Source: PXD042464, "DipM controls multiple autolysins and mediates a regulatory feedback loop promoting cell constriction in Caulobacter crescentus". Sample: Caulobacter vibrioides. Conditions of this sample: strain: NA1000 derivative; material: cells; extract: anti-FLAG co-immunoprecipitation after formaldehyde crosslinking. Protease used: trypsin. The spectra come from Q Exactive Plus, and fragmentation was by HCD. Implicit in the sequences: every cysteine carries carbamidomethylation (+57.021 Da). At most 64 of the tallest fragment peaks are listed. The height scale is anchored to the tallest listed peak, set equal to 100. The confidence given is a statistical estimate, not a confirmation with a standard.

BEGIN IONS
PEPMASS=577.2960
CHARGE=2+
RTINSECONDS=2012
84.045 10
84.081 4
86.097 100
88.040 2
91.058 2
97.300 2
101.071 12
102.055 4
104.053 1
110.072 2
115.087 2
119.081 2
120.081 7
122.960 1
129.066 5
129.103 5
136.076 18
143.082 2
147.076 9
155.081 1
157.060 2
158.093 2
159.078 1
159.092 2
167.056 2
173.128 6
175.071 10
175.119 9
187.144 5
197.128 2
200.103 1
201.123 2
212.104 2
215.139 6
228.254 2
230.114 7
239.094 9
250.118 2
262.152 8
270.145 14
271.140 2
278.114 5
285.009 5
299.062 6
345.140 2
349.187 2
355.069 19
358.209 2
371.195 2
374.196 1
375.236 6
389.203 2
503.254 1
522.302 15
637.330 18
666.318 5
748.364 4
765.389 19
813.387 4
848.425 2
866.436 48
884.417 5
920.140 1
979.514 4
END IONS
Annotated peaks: {"84.045": "imm. Q-NH3", "86.097": "imm. L/I", "88.040": "imm. D", "101.071": "imm. Q", "120.081": "imm. F", "147.076": "a2", "157.060": "b2-H2O", "158.093": "y1-NH3", "173.128": "internal-SI-CO", "175.071": "b2", "175.119": "y1", "187.144": "internal-IT-CO", "197.128": "internal-IT-H2O", "201.123": "internal-SI", "212.104": "internal-TQ-H2O", "215.139": "internal-IT", "230.114": "internal-TQ", "262.152": "y2", "270.145": "b3-H2O", "345.140": "internal-TQD", "358.209": "y3-NH3", "371.195": "b4-H2O", "374.196": "y6-H2O^2", "375.236": "y3", "389.203": "b4", "522.302": "y4", "637.330": "y5", "748.364": "y6-NH3", "765.389": "y6", "848.425": "y7-H2O", "866.436": "y7", "979.514": "y8"}
Leading candidate: SSITQDFISR (99%)
Precursor error: -0.0 ppm; Explained intensity: 73%; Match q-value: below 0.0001; Protein's organism: Caulobacter vibrioides; Precursor neutral mass: 1152.577 Da; Order not shown by the fragments: none